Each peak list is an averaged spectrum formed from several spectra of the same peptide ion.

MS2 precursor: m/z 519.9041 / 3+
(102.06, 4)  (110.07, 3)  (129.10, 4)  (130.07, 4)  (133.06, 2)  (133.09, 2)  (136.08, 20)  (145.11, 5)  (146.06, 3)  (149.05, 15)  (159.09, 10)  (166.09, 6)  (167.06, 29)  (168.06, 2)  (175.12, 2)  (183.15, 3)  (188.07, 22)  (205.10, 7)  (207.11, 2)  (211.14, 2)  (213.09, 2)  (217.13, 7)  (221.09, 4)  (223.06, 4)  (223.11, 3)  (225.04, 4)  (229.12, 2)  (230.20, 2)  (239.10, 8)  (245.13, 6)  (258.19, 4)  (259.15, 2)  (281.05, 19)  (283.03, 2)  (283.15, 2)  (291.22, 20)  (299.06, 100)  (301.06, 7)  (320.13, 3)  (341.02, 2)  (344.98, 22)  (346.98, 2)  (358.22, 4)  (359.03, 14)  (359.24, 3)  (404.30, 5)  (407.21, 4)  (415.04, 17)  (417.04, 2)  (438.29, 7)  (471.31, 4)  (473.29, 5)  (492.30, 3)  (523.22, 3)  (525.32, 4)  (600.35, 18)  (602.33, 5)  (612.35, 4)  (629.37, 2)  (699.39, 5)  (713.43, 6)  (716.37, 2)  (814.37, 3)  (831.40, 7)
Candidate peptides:
#1 [iTRAQ4plex]-ITNENDPFYDW	highly likely
Mods: an iTRAQ 4-plex tag on the N-terminus; Monoisotopic mass: 1556.6905 Da; Matched intensity: 16%; Residues the ladder does not order: P7-Y9
Labelled peaks: y1 at 205.10 | y2 at 320.13 | b1 at 258.19 | b2 at 359.24 | b3 at 473.29 | b4 at 602.33 | b5 at 716.37 | b6 at 831.40 | b6-NH3 at 814.37 | a1 at 230.20 | imm. E at 102.06 | imm. Y at 136.08 | imm. W at 159.09 | whole tag at 145.11

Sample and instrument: Origin (species): Plasmodium falciparum. Peptides were fragmented with HCD.